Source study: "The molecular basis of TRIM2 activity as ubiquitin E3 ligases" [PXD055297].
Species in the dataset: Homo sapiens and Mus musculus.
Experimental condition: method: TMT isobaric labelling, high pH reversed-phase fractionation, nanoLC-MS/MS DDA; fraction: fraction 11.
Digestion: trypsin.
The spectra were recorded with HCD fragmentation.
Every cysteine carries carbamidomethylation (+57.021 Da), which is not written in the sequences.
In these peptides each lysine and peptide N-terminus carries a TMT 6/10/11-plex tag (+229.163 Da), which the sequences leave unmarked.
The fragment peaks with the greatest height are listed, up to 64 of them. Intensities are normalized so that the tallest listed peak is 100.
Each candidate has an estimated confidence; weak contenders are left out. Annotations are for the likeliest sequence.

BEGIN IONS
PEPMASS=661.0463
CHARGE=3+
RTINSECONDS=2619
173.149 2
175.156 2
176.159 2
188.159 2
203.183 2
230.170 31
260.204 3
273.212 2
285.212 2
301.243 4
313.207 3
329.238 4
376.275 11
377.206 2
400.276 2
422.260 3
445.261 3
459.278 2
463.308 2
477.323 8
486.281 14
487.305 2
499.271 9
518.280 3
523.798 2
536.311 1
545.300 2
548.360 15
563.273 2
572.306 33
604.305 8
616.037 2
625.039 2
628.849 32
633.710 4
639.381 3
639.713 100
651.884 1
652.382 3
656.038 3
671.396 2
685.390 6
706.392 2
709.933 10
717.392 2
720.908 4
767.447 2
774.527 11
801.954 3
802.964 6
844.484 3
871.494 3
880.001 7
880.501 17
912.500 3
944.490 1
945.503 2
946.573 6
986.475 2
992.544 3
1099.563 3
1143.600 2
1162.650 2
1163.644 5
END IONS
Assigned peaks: whole tag at 230.170, y1 at 376.275, b1 at 377.206, y2 at 477.323, b3-CH4SO at 499.271, b5++ at 518.280, y3 at 548.360, b3 at 563.273, b7++ at 604.305, prec-CH4SO+++ at 639.713, y9++ at 709.933, b9++ at 717.392, y10++ at 767.447, y5 at 774.527, y11++ at 802.964, y7 at 946.573, b7-CH4SO at 1143.600
Likeliest peptide: M[Oxidation]ADKDGDLIATK (99%)
Molecular formula: C77[13C]12H152N17[15N]3O27S
Neutral mass: 1980.117 Da
Order not shown by the fragments: K4-D5, G6-D7